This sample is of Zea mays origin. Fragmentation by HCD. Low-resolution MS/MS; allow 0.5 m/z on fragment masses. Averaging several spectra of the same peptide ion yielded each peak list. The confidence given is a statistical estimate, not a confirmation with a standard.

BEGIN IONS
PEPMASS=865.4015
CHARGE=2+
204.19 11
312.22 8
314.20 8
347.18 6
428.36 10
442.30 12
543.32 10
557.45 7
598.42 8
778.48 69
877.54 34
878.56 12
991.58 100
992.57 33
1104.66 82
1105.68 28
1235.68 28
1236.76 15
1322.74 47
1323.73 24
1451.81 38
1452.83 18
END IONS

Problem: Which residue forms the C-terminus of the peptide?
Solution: R, arginine.

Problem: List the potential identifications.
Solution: FMESMINVMTLEER, near certain, 99%

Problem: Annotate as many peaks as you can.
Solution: a5 598.42, y6 778.48, y7 877.54, y7 13C 878.56, y8 991.58, y8 13C 992.57, y9 1104.66, y9 13C 1105.68, y10 1235.68, y10 13C 1236.76, y11 1322.74, y11 13C 1323.73, y12 1451.81, y12 13C 1452.83

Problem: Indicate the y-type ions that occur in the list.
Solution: y6, y7, y8, y9, y10, y11 and y12.

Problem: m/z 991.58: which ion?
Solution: The m/z 991.58 peak is y8, meaning the last 8 residues (NVMTLEER), charge 1+.